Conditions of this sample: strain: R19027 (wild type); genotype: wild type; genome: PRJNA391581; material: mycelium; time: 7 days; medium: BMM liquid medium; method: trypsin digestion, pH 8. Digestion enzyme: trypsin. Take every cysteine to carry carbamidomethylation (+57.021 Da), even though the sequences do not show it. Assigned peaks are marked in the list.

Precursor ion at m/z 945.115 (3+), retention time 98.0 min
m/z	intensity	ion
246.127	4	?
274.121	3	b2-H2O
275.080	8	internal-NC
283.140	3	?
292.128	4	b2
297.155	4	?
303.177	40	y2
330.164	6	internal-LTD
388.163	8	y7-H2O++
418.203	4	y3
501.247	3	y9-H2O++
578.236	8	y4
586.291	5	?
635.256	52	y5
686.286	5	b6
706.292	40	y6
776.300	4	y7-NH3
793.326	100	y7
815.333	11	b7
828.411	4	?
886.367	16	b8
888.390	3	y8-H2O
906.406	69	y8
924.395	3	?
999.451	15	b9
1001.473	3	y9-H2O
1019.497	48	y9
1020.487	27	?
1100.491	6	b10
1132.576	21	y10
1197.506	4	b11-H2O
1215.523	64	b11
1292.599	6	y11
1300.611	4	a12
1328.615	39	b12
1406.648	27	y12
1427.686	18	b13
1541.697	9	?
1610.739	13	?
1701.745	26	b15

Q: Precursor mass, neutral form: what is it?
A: The m/z less the proton mass (1.00728), all multiplied by 3, is 2832.323 Da.

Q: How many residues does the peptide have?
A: Length: 25 residues.

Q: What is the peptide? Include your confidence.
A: YQADHAEALTDLVNCILLSAGCDQR
Assignment confidence: 0.99

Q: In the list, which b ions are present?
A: b2, b6, b7, b8, b9, b10, b11, b12, b13 and b15.

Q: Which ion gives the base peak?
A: The peak at m/z 793.326 is the ion y7, which here means the last 7 residues (SAGCDQR), charge 1+.

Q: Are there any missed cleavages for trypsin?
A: It has none.

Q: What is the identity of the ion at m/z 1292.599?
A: The signal at m/z 1292.599 is annotated y11: the last 11 residues (CILLSAGCDQR), charge 1+.